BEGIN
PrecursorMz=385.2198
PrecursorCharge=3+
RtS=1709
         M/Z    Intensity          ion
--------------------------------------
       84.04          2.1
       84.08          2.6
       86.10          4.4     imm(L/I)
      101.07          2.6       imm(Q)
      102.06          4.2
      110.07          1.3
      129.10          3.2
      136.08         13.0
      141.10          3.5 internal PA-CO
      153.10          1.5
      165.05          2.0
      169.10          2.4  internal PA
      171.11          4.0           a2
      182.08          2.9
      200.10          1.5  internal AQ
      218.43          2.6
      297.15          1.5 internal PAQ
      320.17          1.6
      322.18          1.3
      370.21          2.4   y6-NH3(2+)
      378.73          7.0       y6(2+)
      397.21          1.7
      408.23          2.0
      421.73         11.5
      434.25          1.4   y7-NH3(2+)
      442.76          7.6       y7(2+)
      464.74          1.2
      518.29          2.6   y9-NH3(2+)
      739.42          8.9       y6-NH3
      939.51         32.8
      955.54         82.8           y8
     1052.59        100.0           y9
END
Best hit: TPAQPQRRSL - fairly confident
Elemental formula: C48H84N18O15
Share of listed intensity explained: 73%
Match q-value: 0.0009
Protein's organism: Homo sapiens
Precursor neutral mass: 1152.638 Da

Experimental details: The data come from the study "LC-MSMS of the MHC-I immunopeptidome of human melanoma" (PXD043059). Source species: Homo sapiens. The sample: extract: MHC class I immunoprecipitated peptides. The peptides went into the measurement without being digested by a protease. Analysis was carried out on orbitrap.